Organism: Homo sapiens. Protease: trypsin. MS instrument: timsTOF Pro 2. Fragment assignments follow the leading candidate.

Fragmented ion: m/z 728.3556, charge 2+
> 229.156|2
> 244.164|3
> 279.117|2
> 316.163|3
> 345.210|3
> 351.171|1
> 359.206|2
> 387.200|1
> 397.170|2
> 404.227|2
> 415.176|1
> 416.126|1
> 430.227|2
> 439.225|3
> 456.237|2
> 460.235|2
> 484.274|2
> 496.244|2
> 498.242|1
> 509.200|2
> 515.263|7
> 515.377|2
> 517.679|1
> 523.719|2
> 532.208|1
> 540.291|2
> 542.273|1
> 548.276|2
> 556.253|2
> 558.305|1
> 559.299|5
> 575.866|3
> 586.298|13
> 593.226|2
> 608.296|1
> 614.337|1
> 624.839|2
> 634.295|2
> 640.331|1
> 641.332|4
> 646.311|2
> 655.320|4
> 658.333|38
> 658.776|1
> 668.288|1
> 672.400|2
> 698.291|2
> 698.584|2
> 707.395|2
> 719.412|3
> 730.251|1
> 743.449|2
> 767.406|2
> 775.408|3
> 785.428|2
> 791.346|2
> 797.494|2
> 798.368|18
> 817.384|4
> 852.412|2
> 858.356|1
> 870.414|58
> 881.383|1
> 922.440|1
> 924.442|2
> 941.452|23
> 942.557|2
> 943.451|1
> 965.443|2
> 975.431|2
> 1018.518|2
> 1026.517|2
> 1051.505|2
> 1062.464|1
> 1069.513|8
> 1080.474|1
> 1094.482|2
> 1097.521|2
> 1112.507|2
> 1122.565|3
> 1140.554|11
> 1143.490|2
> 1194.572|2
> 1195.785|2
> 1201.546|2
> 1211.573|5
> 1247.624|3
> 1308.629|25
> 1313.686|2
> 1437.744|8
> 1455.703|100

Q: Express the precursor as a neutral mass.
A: First m/z − 1.00728, then × 2: 1454.697 Da.

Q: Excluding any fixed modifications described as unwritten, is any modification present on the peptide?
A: No, none.

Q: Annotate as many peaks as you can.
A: 244.164 -> y2 +PK, 345.210 -> y3 +T, 658.333 -> y6 +PSE, 870.414 -> y8 +PD, 941.452 -> y9 +A, 1069.513 -> y10 +Q, 1140.554 -> y11 +A, 1211.573 -> y12 +A, 1308.629 -> y13 +P, 316.163 -> b3 +FPA, 387.200 -> b4 +A, 515.263 -> b5 +Q, 586.298 -> b6 +A, 798.368 -> b8 +PD, 456.237 -> y4-H2O, 640.331 -> y6-H2O, 852.412 -> y8-H2O, 924.442 -> y9-NH3, 1051.505 -> y10-H2O, 1194.572 -> y12-NH3, 646.311 -> y13-NH3^2, 498.242 -> b5-NH3, 965.443 -> b10-NH3, 1094.482 -> b11-NH3, 359.206 -> a4, 1455.703 -> prec, 397.170 -> int PDPS, 415.176 -> int PSET, 439.225 -> int PAAQA

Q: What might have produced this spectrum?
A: FPAAQAPDPSETPK (confidence 0.99)

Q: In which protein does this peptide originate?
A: Actin-binding LIM protein 1 (ABLIM1, O14639), residues 550 to 563.

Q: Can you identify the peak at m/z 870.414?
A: m/z 870.414: y8, the last 8 residues (PDPSETPK), charge 1+.

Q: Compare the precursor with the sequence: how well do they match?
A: Taking 728.3594 as the calculated m/z, the error equals -5.2 ppm.

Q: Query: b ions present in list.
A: b3, b4, b5, b6 and b8.